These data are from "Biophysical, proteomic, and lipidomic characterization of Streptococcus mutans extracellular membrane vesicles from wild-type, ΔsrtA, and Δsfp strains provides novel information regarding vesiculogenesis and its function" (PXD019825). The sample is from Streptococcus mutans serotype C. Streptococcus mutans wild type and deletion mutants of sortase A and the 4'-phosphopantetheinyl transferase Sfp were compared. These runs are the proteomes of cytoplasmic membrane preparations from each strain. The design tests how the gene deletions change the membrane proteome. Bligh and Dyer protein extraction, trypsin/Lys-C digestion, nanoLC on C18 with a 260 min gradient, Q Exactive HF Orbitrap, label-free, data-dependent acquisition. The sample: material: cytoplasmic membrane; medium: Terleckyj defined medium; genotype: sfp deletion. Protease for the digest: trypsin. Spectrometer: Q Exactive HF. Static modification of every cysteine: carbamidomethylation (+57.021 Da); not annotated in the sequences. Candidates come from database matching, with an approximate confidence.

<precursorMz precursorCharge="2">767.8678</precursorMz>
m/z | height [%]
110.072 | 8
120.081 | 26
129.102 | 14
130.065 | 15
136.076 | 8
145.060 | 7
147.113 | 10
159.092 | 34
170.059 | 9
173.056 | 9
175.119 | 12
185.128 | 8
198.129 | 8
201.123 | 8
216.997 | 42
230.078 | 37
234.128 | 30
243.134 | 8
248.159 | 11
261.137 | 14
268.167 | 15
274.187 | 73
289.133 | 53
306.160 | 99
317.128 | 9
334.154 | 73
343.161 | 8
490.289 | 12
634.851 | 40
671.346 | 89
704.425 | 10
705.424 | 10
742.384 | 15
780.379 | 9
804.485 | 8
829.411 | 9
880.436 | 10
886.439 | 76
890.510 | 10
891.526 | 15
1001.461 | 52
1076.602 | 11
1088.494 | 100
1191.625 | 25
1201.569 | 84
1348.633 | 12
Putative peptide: WFLSN[+0.9840]GSAPGQDVR
Confidence: very strong, 99%
PTMs: deamidation on N5
Chemical formula: C68H99N19O22
Theoretical neutral mass: 1533.7212 Da
Precursor error: -0.1 ppm
Matched intensity: 63%
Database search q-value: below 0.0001
Organism: Streptococcus mutans
Neutral mass: 1533.721 Da
Order not fixed by the main ion series: P9-D12
Assignments:
m/z 120.081: immonium F
m/z 145.060: internal GS
m/z 159.092: immonium W
m/z 173.056: internal N[+0.9840]G
m/z 175.119: y1
m/z 201.123: internal LS
m/z 274.187: y2
m/z 306.160: a2
m/z 334.154: b2
m/z 343.161: internal QDV
m/z 671.346: y6
m/z 742.384: y7
m/z 829.411: y8
m/z 886.439: y9
m/z 1001.461: y10
m/z 1088.494: y11
m/z 1201.569: y12
m/z 1348.633: y13